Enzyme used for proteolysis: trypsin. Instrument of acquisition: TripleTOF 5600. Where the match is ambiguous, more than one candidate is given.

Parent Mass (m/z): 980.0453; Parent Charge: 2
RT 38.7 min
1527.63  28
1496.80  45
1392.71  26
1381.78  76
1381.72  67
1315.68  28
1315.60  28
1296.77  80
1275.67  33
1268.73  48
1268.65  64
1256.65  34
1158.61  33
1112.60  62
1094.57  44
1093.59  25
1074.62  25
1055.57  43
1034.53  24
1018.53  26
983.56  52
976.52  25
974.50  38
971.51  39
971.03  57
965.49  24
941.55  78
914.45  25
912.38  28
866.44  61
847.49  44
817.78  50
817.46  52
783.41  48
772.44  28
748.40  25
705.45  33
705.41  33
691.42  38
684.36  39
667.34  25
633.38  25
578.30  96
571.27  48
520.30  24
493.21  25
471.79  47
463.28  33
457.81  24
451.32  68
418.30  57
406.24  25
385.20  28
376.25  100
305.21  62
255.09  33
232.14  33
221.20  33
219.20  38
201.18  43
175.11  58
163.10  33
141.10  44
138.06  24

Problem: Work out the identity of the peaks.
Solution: y5 at 571.27, y6 +I at 684.36, y9 +SIV at 983.56, y10 +E at 1112.60, y13 +LGV at 1381.78, y14 +D at 1496.80, b1 +[iTRAQ8plex]-A at 376.25, b2 +S at 463.28, b3 +D at 578.30, b5 +LG at 748.40, b6 +V at 847.49, b7 +E at 976.52, y6-NH3 at 667.34, y10-H2O at 1094.57, y15-H2O 2+ at 783.41, b9-H2O at 1158.61, precursor-H2O 2+ at 971.03, precursor-NH3 2+ at 971.51

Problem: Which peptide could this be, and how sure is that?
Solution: [iTRAQ8plex]-ASDLGVESIVIGMAHR
Match confidence: confident, 99%

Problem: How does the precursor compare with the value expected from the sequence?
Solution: Against the calculated m/z of 980.0354, the error is +10.1 ppm.